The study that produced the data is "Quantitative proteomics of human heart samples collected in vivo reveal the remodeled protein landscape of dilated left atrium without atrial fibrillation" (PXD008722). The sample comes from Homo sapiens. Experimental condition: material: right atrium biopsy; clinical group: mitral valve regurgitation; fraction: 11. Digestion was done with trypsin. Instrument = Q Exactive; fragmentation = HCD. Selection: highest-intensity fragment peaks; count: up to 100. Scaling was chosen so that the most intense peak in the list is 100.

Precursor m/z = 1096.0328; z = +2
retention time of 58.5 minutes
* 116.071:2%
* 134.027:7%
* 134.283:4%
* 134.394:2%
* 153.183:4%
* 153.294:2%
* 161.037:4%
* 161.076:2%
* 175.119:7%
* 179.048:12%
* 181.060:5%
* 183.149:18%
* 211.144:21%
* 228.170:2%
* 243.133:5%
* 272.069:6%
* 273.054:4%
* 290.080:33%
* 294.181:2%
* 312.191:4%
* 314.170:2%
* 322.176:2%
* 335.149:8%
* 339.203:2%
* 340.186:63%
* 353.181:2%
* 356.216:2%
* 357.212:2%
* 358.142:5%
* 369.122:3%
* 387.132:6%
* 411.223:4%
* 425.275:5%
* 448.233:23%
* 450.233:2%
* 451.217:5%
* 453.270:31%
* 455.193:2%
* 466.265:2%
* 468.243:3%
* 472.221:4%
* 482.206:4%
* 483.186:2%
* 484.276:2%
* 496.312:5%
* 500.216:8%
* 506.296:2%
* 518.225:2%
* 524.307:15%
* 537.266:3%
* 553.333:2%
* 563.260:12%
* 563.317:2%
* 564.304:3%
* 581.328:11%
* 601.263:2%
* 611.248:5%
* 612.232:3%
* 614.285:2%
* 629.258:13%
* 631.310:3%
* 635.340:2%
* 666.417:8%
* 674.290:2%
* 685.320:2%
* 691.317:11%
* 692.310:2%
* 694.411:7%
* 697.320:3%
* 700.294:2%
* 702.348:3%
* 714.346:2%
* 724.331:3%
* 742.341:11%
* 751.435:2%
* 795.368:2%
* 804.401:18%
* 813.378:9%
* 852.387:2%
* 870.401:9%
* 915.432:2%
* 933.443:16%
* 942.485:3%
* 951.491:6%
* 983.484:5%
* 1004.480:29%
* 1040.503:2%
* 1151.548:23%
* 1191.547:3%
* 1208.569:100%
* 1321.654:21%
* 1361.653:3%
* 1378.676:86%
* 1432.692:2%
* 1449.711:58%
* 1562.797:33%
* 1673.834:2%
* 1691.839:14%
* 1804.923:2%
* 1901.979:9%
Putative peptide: C(+57.02)Q(+0.98)PLELAGLGFAELQDLC(+57.02)R, 0.99
Monoisotopic mass: 2190.0449 Da
Precursor error: +2.8 ppm
Explained intensity: 85%
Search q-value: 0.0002
Organism: Homo sapiens
Observed mass: 2190.051 Da
Residues whose order the peaks leave open: C1-Q2
Interpreted peaks:
1208.569 y10
1378.676 y12
340.186 internal-Q(+0.98)PL
1449.711 y13
290.080 b2
1562.797 y14
453.270 internal-PLEL
1004.480 y8
1151.548 y9
448.233 y3
1321.654 y11
211.144 internal-PL
183.149 internal-PL-CO
804.401 y6
933.443 y7
524.307 internal-PLELA
1691.839 y15
629.258 b5
563.260 y4
742.341 b6
691.317 y5
581.328 internal-PLELAG
870.401 b8
813.378 b7
1901.979 y17
335.149 y2
500.216 b4
175.119 y1
387.132 b3
951.491 y17++
272.069 b2-H2O
983.484 b9
243.133 internal-LE
611.248 b5-H2O
472.221 a4
482.206 b4-H2O
273.054 b2-NH3
724.331 b6-H2O
369.122 b3-H2O
942.485 y17-H2O++
612.232 b5-NH3
1361.653 y12-NH3
1191.547 y10-NH3
1804.923 y16
714.346 a6
795.368 b7-H2O
1673.834 y15-H2O
356.216 internal-LEL
1040.503 b10
674.290 y5-NH3
852.387 b8-H2O
601.263 a5
915.432 y7-H2O
314.170 internal-ELA
483.186 b4-NH3
1432.692 y13-NH3